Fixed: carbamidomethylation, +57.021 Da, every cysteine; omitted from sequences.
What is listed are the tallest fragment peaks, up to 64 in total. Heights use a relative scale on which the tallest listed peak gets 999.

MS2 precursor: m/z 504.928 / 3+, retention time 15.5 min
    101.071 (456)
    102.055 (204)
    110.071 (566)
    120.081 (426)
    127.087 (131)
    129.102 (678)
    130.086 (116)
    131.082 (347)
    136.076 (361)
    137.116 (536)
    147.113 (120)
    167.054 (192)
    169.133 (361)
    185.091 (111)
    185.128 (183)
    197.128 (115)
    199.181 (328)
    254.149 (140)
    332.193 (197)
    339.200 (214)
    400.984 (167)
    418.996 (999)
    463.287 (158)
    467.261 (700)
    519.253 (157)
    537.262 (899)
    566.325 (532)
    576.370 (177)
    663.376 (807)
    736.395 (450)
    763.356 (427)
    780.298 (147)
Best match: ER(+10)PSGPESPVQGPR(+10) [0.99]
Matched intensity: 42%; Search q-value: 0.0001; Protein match: Histone-lysine N-methyltransferase 2B (KMT2B, Q9UMN6); Position in protein: 854-867; Protein's organism: Homo sapiens; Neutral mass: 1511.762 Da; Order not shown by the fragments: E1-G5, P6-E7, G12-P13
Fragment annotation:
imm Q 101.071
a1 102.055
y1 185.128
y6 2+ 332.193
y3 339.200
y4 467.261
b5-H2O 519.253
b5 537.262
y5 566.325
y6 663.376
b7 763.356

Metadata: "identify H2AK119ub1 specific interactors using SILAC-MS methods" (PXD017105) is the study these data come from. Organism(s): Homo sapiens. The protease used was trypsin. Data were collected with HCD fragmentation on Q Exactive.